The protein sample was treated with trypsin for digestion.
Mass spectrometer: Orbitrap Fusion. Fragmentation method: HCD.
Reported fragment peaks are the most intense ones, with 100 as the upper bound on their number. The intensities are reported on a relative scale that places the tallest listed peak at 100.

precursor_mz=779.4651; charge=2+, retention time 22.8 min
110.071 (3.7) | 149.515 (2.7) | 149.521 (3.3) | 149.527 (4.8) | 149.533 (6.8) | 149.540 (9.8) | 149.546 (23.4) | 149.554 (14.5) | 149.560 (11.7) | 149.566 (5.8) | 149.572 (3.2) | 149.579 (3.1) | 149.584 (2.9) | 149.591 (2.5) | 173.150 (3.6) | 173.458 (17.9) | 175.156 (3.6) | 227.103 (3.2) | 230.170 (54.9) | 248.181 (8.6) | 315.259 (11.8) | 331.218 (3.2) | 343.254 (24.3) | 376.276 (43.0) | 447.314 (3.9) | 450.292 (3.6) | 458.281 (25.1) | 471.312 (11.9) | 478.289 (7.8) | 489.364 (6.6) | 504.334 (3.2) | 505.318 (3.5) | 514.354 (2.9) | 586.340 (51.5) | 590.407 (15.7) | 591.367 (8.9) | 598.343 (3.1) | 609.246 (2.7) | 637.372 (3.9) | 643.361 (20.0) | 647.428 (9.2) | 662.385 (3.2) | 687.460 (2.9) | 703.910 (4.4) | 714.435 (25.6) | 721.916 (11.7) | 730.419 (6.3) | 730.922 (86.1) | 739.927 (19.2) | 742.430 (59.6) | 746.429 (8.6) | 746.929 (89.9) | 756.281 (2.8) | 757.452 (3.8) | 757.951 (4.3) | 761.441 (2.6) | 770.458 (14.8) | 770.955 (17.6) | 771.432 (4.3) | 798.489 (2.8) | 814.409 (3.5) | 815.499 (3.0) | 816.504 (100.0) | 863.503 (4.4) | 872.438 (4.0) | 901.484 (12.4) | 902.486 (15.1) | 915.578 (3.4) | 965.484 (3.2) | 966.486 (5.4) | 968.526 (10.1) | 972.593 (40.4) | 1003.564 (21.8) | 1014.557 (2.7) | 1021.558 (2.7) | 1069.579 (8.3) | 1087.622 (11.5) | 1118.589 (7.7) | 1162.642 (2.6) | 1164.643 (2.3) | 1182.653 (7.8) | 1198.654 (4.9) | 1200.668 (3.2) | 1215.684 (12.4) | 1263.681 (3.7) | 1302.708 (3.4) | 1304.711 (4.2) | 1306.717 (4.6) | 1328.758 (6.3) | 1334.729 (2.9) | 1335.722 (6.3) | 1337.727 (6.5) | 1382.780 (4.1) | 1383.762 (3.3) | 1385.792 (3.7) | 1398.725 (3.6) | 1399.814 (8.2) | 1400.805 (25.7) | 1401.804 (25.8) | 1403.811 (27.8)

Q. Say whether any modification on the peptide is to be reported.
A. Yes. Modification(s): a TMT 6/10/11-plex tag on the N-terminus and a TMT 6/10/11-plex tag on K10.

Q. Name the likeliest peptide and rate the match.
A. (tmt)-LQDGVPETIK(tmt) (very high, 99%)

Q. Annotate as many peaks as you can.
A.
mz,ion
227.103,PE internal
230.170,whole tag
315.259,a1
343.254,b1
376.276,y1
471.312,b2
478.289,y7-NH3²⁺
489.364,y2
586.340,b3
590.407,y3
643.361,b4
714.435,a5
742.430,b5
770.458,precursor-H2O²⁺
770.955,precursor-NH3²⁺
798.489,y5-H2O
816.504,y5
915.578,y6
968.526,b7
972.593,y7
1069.579,b8
1087.622,y8
1164.643,b9-H2O
1182.653,b9
1198.654,y9-NH3
1215.684,y9

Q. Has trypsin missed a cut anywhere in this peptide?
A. Zero.

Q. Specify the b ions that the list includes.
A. b1, b2, b3, b4, b5, b7, b8 and b9.